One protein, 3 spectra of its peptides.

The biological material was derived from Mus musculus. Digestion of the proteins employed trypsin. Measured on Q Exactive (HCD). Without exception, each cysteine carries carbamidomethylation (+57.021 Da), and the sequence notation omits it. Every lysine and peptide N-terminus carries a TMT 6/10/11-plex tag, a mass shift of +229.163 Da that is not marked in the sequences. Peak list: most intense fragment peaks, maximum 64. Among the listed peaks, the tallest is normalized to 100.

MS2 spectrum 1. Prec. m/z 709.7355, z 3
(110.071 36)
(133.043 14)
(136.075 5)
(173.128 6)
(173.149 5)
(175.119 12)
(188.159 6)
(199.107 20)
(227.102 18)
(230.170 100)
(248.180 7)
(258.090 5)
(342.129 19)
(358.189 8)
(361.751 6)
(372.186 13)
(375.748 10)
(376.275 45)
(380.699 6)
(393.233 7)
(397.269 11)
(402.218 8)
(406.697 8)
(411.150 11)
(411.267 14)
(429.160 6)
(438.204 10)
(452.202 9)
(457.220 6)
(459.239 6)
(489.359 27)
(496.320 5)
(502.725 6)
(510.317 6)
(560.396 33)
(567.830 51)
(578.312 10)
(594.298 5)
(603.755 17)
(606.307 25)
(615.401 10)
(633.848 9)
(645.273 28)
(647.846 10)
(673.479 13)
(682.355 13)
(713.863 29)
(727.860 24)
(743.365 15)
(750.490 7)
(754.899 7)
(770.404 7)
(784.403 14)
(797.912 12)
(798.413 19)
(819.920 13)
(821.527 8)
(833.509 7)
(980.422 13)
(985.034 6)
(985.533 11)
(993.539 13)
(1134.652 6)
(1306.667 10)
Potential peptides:
* YKAPTDCCLALK	99%
Matched peaks: {"whole tag": 230.170, "b6^2": 567.830, "y1": 376.275, "y3": 560.396, "y2": 489.359, "b8^2": 727.860, "b3^2": 411.267, "immonium C(cam)": 133.043, "b9^2": 784.403, "y6": 993.539, "b10^2": 819.920, "y4": 673.479, "b2^2": 375.748, "y9": 1306.667, "b7^2": 647.846, "b3": 821.527, "b1": 393.233, "b2": 750.490, "y5": 833.509, "b5^2": 510.317, "b6": 1134.652, "immonium Y": 136.075}

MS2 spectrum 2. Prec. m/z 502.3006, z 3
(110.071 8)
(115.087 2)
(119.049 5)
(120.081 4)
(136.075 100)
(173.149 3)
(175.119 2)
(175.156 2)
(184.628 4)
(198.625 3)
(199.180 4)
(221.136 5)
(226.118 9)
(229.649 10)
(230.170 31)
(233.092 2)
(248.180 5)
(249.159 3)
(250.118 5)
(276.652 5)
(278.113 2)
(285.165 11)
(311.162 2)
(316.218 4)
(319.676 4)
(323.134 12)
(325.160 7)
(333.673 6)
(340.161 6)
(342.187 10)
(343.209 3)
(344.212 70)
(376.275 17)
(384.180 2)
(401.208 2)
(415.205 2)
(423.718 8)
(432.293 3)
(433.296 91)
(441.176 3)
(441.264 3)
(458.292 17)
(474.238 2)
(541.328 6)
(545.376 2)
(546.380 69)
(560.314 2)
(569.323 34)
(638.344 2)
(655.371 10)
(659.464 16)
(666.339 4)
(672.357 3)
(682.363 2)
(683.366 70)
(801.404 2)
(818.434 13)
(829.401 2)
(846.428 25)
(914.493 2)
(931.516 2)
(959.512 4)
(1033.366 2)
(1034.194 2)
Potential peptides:
* NPQNYLLGK	99%
Matched peaks: {"immonium Y": 136.075, "y2": 433.296, "b1": 344.212, "b4": 683.366, "y3": 546.380, "b3": 569.323, "whole tag": 230.170, "b5": 846.428, "y1": 376.275, "y4": 659.464, "a5": 818.434, "a4": 655.371, "int. PQ": 226.118, "int. PQN": 340.161, "a3": 541.328, "int. NY-28": 250.118, "a1": 316.218, "b4-17": 666.339, "b6": 959.512, "b2": 441.264, "b5-17": 829.401, "int. NY": 278.113, "a6": 931.516}

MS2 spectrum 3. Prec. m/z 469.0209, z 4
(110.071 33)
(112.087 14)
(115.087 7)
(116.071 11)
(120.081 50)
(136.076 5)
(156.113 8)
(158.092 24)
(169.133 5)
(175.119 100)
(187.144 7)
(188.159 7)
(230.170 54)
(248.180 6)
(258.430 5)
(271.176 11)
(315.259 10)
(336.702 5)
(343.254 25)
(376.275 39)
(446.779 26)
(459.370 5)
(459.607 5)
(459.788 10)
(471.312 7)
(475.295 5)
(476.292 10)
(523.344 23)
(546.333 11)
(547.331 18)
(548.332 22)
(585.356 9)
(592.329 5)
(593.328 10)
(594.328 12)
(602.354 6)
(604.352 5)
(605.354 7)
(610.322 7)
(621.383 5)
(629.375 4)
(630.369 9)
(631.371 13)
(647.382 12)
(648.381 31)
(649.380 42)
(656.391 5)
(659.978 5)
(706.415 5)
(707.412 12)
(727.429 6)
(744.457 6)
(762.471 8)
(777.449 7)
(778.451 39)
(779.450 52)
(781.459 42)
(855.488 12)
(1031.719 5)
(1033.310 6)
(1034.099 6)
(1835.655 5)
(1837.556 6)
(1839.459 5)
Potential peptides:
* LQNAAQHSGTLFK	99%
Matched peaks: {"whole tag": 230.170, "immonium F": 120.081, "y1": 376.275, "immonium H": 110.071, "b1": 343.254, "y2": 523.344, "b6": 855.488, "a1": 315.259, "b3": 585.356, "b2": 471.312, "b10-18^2": 610.322, "b5": 727.429, "b4": 656.391}

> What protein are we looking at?
Ras association (RalGDS/AF-6) and pleckstrin homology domains 1 (Raph1, F2Z3U3).

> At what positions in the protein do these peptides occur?
NPQNYLLGK (363-371), YKAPTDCCLALK (461-472), LQNAAQHSGTLFK (674-686).

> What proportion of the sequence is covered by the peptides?
3% of the sequence (34 out of 1266 residues).